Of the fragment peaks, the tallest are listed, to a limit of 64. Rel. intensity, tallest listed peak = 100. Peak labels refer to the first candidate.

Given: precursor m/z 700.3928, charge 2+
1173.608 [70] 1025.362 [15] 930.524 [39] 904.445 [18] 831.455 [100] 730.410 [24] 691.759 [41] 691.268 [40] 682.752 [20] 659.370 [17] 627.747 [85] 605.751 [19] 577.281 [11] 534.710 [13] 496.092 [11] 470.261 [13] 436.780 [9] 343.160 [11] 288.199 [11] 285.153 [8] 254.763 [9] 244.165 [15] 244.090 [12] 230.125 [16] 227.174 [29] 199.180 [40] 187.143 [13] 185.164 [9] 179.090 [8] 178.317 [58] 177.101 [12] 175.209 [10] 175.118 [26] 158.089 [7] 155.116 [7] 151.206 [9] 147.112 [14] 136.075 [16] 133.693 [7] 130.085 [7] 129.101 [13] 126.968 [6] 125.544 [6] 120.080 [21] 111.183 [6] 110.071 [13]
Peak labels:
147.112 y1
659.370 y6
730.410 y7
831.455 y8
930.524 y9
1173.608 y11
227.174 b2
470.261 b4
129.101 y1-H2O
130.085 y1-NH3
199.180 a2
343.160 int(DQV)
What it could be:
#1 ILDQVTAALEQAK (99%)
Elemental formula: C61H106N16O21
Precursor error: -0.6 ppm
Measured neutral mass: 1398.771 Da
Order taken from the database: D3-Q4, A8-A12

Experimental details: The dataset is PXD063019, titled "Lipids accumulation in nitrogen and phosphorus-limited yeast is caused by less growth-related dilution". Species in the dataset: Yarrowia lipolytica and Rhodotorula toruloides. The sample: strain: IFO0880; material: cells; method: label-free data-dependent acquisition, Orbitrap Fusion Lumos. Digestion enzyme: trypsin. The technique used to fragment the peptides was HCD.